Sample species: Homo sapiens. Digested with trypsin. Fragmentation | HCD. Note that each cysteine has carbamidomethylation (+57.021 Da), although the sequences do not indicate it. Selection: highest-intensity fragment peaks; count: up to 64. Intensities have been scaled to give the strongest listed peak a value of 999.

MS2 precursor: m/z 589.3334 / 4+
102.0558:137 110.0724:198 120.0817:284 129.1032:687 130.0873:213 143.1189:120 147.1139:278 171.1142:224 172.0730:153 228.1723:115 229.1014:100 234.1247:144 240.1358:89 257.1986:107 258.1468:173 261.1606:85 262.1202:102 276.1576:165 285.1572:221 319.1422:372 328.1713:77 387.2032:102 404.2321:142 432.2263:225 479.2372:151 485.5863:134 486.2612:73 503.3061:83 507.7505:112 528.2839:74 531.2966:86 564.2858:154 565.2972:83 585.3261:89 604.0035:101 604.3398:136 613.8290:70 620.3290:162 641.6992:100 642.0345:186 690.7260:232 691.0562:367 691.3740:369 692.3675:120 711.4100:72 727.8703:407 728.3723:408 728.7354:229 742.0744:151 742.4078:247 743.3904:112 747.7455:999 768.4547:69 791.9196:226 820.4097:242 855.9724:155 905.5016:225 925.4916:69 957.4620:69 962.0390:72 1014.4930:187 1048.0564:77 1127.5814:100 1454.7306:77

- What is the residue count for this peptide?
  The peptide has 22 residues.

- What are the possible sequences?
  IGNFIVKKPMVLGHEASGTVEK, probability 0.99

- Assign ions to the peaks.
  y21+++ at 747.7455, y1-H2O at 129.1032, y14++ iso1 at 728.3723, y14++ at 727.8703, int(GNF) at 319.1422, y7 at 691.3740, y19+++ iso1 at 691.0562, imm(F) at 120.0817, y1 at 147.1139, y8 at 820.4097, y19+++ at 690.7260, y20+++ at 728.7354, y15++ at 791.9196, y17++ at 905.5016, b4 at 432.2263, b2 at 171.1142, b3 at 285.1572, y1-NH3 at 130.0873, imm(H) at 110.0724, y10 at 1014.4930, y18+++ iso1 at 642.0345, y2-H2O at 258.1468, y2 at 276.1576, y6 at 620.3290, y16++ at 855.9724, y11++ at 564.2858, int(GN) at 172.0730, y9++ at 479.2372, int(NF-CO) at 234.1247, a4 at 404.2321, imm(E) at 102.0558, y17+++ iso1 at 604.3398, y14+++ at 485.5863, a2 at 143.1189, int(VK) at 228.1723, y10++ at 507.7505, int(KK) at 257.1986, int(NF) at 262.1202, y17+++ at 604.0035, int(PM) at 229.1014, y18+++ at 641.6992, y11 at 1127.5814, int(FI) at 261.1606, int(PMV) at 328.1713, y14 at 1454.7306, y15+++ at 528.2839, y18++ at 962.0390, y12++ at 613.8290, y9 at 957.4620

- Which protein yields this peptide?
  Sorbitol dehydrogenase (SORD, Q00796), residues 57 to 78.

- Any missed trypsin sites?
  Total missed: 1 (after K7).

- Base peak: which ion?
  m/z 747.7455 is due to y21+++, that is, the last 21 residues (GNFIVKKPMVLGHEASGTVEK), charge 3+.